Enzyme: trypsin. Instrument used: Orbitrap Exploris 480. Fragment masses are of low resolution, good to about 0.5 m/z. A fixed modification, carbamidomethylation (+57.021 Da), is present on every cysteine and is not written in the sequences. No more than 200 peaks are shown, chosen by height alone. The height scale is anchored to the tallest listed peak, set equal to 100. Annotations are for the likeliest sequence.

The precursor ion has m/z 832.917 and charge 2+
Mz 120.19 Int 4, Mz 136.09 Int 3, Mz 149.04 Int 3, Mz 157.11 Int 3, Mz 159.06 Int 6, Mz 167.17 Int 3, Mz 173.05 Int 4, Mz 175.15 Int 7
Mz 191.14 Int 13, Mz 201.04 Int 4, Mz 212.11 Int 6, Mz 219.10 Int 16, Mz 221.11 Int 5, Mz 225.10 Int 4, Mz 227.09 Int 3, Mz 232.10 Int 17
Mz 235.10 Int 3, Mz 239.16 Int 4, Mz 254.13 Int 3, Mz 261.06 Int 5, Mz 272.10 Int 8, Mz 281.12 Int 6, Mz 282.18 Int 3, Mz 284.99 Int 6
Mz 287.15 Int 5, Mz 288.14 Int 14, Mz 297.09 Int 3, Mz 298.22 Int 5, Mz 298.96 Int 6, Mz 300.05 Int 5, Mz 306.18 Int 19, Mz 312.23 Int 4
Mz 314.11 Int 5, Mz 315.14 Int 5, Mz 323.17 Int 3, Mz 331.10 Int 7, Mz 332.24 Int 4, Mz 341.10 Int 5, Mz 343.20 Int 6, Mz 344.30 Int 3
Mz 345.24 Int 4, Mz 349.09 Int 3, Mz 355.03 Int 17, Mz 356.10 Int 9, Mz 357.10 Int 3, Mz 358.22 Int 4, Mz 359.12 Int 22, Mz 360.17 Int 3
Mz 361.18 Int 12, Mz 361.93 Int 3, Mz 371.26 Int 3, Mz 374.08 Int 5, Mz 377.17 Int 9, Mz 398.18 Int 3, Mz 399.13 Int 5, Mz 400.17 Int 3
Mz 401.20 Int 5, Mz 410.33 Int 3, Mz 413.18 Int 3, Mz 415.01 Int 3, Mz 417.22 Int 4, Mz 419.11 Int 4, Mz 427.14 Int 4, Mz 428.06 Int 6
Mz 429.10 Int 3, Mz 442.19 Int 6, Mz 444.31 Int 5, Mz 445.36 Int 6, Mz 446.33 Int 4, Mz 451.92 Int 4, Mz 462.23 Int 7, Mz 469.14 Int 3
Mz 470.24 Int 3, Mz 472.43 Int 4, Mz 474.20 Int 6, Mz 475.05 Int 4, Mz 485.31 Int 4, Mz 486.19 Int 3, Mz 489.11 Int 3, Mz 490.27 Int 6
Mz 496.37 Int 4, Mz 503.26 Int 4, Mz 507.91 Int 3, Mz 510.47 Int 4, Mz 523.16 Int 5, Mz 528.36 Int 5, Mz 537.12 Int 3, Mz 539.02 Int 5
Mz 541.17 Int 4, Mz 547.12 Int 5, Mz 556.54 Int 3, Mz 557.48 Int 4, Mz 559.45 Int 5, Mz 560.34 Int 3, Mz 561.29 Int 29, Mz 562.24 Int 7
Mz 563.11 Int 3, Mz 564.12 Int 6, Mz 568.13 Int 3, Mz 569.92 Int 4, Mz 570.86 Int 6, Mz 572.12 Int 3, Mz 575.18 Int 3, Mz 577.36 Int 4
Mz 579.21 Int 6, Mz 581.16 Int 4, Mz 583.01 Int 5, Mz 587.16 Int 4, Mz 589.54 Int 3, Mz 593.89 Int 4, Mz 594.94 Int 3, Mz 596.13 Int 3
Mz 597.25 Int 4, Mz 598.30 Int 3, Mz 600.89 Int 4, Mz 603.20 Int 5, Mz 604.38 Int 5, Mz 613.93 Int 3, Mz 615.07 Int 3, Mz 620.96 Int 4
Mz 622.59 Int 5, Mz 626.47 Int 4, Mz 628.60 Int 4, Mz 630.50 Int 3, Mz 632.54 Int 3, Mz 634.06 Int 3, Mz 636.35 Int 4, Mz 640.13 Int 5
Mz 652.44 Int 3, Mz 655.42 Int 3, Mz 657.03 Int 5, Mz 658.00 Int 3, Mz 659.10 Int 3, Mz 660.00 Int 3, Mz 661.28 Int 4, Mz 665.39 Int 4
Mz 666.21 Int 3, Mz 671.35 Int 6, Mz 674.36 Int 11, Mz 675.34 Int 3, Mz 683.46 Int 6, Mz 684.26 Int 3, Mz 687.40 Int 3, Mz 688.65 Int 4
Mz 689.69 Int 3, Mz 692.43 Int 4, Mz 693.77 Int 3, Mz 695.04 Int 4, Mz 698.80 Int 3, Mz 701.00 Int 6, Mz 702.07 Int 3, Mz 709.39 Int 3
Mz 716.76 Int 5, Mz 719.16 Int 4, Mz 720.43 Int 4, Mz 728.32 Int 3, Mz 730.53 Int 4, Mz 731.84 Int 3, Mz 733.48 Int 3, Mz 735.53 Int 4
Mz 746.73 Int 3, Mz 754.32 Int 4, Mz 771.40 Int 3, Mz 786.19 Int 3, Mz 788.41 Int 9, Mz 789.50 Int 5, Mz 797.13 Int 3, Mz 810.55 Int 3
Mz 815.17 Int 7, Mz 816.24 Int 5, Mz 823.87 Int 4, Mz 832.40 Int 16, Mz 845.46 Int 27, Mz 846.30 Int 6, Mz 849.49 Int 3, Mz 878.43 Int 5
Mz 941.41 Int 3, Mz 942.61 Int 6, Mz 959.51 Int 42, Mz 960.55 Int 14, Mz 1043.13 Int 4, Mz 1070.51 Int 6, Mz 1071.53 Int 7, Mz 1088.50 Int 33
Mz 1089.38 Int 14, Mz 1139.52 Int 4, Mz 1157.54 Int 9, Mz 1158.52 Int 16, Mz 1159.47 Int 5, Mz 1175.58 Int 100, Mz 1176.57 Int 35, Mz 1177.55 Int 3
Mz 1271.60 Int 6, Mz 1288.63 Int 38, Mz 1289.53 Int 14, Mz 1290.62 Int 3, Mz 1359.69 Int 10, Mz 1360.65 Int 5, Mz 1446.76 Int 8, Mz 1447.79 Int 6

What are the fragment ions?
| m/z | ion |
|---|---|
| 157.11 | y1-H2O |
| 175.15 | y1 |
| 191.14 | a2 |
| 219.10 | b2 |
| 232.10 | y2 |
| 288.14 | b3-H2O |
| 306.18 | b3 |
| 343.20 | y3-H2O |
| 359.12 | b4-H2O |
| 360.17 | b4-H2O 13C |
| 361.18 | y3 |
| 377.17 | b4 |
| 462.23 | a5 |
| 474.20 | y4 |
| 490.27 | b5 |
| 561.29 | y5 |
| 562.24 | y5 13C |
| 577.36 | b6 |
| 674.36 | y6 |
| 675.34 | y6 13C |
| 771.40 | y7-NH3 |
| 788.41 | y7 |
| 789.50 | y7 13C |
| 845.46 | y8 |
| 846.30 | y8 13C |
| 959.51 | y9 |
| 960.55 | y9 13C |
| 1070.51 | y10-H2O |
| 1071.53 | y10-NH3 |
| 1088.50 | y10 |
| 1089.38 | y10 13C |
| 1157.54 | y11-H2O |
| 1158.52 | y11-NH3 |
| 1159.47 | y11-NH3 13C |
| 1175.58 | y11 |
| 1176.57 | y11 13C |
| 1288.63 | y12 |
| 1289.53 | y12 13C |
| 1359.69 | y13 |
| 1360.65 | y13 13C |
| 1446.76 | y14 |
| 1447.79 | y14 13C |

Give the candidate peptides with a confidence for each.
1) FASALSENGNISIEGR | 0.99

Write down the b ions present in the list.
b2, b3, b4, b5 and b6.